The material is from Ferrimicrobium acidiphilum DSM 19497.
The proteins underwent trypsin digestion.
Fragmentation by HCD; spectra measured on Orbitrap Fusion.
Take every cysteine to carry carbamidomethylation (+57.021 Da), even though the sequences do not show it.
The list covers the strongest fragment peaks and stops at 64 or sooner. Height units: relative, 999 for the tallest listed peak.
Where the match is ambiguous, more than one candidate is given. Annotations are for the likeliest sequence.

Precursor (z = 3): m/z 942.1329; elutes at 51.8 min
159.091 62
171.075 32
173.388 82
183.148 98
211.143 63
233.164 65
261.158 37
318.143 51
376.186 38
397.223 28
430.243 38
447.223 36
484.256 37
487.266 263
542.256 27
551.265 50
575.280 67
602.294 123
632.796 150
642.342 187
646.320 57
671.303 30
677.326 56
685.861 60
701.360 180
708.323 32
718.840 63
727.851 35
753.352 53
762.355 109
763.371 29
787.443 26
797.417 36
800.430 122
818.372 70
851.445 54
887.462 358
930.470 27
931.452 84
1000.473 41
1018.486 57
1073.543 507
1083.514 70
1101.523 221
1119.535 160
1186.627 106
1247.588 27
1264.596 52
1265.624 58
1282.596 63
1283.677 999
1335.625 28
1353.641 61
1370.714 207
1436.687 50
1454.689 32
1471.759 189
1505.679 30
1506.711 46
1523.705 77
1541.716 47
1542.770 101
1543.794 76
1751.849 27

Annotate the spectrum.
159.091: imm. W, 183.148: int(PI-CO), 211.143: int(PI), 233.164: a2, 261.158: b2, 376.186: b3, 397.223: int(PIW), 430.243: y3, 447.223: b4, 484.256: int(SPIW), 487.266: y4, 575.280: b5, 602.294: y5, 642.342: y11²⁺, 646.320: b6, 685.861: y12²⁺, 701.360: y6, 800.430: y7, 818.372: b8, 887.462: y8, 931.452: b9, 1000.473: b10-H2O, 1018.486: b10, 1073.543: y9, 1101.523: b11-H2O, 1119.535: b11, 1186.627: y10, 1264.596: b12-H2O, 1282.596: b12, 1283.677: y11, 1335.625: b13-H2O, 1353.641: b13, 1370.714: y12, 1436.687: b14-H2O, 1454.689: b14, 1471.759: y13, 1523.705: b15-H2O, 1541.716: b15, 1751.849: b17

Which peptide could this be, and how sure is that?
FLN(deam)AQAGDLSTYATSPIWSVVDGPWK
Confidence in the match: confident, 98%